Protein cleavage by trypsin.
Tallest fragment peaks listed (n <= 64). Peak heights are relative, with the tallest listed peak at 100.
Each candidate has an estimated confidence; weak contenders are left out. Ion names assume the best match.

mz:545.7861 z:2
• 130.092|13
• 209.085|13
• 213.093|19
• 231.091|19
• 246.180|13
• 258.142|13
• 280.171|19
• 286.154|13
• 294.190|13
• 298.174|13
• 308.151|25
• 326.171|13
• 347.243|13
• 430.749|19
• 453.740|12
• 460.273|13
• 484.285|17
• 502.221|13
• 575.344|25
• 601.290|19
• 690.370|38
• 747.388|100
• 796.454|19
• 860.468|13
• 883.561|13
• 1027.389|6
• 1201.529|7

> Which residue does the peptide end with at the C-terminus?
Lysine, i.e. K.

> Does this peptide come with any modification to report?
No, none.

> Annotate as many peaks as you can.
ion	m/z
b2-H2O	213.09
b2	231.09
y2	246.18
b3-H2O	326.17
y8++	430.75
y5	575.34
y6	690.37
y7	747.39
y8	860.47

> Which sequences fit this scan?
ETLGDDITVK [secure]

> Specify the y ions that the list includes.
y2, y5, y6, y7 and y8.